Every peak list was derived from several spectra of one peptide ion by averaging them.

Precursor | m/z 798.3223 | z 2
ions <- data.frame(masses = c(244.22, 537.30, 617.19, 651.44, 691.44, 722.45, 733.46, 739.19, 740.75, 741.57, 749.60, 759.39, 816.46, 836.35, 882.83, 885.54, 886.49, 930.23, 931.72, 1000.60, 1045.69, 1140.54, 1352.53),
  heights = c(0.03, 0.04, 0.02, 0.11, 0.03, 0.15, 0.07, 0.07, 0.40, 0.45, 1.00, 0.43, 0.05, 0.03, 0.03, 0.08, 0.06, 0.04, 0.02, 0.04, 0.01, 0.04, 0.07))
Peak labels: 537.30 y4+ | 651.44 y5+ | 722.45 y6+ | 885.54 y7+ | 1000.60 y8+ | 1352.53 y11+ | 741.57 y12++ | 244.22 b2+ | 1140.54 y10-H3PO4+ | 749.60 prec-H3PO4++
Peptide candidates:
1) NENAS[Phospho]DYANNIYK, probability 0.99
Matched intensity: 61%

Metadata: Source species: Plasmodium falciparum. Precursors were fragmented using CID. Fragment m/z values are accurate only to about 0.5.